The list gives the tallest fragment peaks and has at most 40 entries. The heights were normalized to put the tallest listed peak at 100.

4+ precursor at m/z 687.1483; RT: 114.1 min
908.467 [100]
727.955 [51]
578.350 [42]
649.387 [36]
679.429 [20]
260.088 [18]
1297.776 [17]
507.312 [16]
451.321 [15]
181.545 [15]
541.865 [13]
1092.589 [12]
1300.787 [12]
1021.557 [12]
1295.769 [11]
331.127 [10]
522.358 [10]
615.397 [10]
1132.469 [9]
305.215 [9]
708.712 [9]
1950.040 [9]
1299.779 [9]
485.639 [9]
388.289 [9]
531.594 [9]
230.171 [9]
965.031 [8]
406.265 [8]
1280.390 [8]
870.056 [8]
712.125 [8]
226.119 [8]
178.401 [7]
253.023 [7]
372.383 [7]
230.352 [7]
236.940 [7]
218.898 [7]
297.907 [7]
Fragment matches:
m/z 451.321: y1
m/z 522.358: y2
m/z 541.865: y4²⁺
m/z 615.397: y5²⁺
m/z 679.429: y7²⁺
m/z 727.955: y8²⁺
m/z 485.639: y8³⁺
m/z 406.265: b1
m/z 507.312: b2
m/z 578.350: b3
m/z 649.387: b4
m/z 908.467: b7
m/z 1021.557: b8
m/z 1092.589: b9
m/z 226.119: int. APG
m/z 260.088: int. SGD
m/z 331.127: int. ASGD
m/z 305.215: whole tag
Putative IDs:
* (+304.21)-TTAASGDLAQAPGAFK(+304.21)QAK(+304.21) 99%
Molecular formula: C103[13C]21H204N26[15N]6O36 | Precursor mass error: -0.1 ppm | Intensity explained: 67% | Backbone bonds with an ion: 13 of 18 | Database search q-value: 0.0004

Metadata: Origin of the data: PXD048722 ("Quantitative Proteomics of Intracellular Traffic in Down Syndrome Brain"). Derived from Mus musculus. Experimental condition: strain: Ts65Dn x B6C3F1 offspring; material: cerebral cortex synaptic fraction; extract: Triton-insoluble synaptic fraction. The proteins were cleaved with trypsin. Instrument = Orbitrap Fusion.